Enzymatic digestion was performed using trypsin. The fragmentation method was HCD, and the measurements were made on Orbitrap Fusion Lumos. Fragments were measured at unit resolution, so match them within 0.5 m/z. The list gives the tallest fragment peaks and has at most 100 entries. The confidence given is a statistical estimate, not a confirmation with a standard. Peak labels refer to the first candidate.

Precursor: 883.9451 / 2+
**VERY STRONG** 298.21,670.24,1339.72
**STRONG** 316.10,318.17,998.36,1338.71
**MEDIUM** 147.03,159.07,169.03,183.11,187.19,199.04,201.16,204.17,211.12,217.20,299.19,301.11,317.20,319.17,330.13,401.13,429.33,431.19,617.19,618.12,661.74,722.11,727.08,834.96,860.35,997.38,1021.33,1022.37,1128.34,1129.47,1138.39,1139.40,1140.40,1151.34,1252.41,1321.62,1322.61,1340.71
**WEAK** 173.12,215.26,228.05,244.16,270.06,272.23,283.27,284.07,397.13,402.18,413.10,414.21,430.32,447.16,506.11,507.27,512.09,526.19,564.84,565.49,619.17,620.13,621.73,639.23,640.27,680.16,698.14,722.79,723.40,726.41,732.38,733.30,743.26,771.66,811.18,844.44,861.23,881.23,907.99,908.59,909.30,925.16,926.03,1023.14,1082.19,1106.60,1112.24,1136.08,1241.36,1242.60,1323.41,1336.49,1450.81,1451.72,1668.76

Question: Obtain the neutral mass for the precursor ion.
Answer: Result 1765.876 Da; calc: (m/z − 1.00728) × 2.

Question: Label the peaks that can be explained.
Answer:
  147.03 y1+ +K
  204.17 y2+ +G
  318.17 y3+ +N
  431.19 y4+ +L
  732.38 y6+ +DW
  860.35 y7+ +Q
  997.38 y8+ +H
  564.84 y9++ +M
  1338.71 y11+ +PI
  670.24 y11++
  726.41 y12++ +L
  187.19 b2+ +VS
  316.10 b3+ +E
  429.33 b4+ +L
  526.19 b5+ +P
  301.11 y3-NH3+
  414.21 y4-NH3+
  1321.62 y11-NH3+
  169.03 b2-H2O+
  298.21 b3-H2O+
  159.07 imm W
  861.23 y7+ isotope

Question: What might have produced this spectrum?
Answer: VSELPIMHQDWLNGK (99%)

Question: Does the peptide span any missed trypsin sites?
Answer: No missed sites.